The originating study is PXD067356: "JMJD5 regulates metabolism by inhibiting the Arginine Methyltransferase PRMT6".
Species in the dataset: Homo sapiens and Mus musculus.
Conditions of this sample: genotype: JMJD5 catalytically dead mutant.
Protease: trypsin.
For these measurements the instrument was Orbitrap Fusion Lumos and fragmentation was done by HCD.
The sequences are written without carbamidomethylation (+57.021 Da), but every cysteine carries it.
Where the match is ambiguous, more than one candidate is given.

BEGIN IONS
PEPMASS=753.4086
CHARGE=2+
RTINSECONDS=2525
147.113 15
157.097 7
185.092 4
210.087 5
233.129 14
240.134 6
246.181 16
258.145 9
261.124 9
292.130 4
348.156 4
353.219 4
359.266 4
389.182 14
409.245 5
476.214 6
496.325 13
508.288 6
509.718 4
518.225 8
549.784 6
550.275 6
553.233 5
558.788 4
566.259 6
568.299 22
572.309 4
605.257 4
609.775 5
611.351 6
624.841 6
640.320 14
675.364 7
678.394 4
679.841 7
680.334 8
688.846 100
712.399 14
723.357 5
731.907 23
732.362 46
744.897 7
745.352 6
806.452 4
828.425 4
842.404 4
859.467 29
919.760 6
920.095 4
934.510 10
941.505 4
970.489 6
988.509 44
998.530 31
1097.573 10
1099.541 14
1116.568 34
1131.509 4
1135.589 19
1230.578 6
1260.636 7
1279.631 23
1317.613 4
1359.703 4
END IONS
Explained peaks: 147.11 -> y1; 246.18 -> y2; 409.25 -> y3; 572.31 -> y4; 828.43 -> y6; 941.51 -> y7; 998.53 -> y8; 1135.59 -> y9; 568.30 -> y9++; 624.84 -> y10++; 675.36 -> y11++; 157.10 -> b1; 258.15 -> b2; 508.29 -> b4; 678.39 -> b6; 806.45 -> b7; 934.51 -> b8; 1097.57 -> b9; 1260.64 -> b10; 1359.70 -> b11; 240.13 -> b2-H2O; 353.22 -> b3-H2O; 744.90 -> p-NH3++
Proposed peptides:
- (carb)-LTLHGLQQYYVK	0.75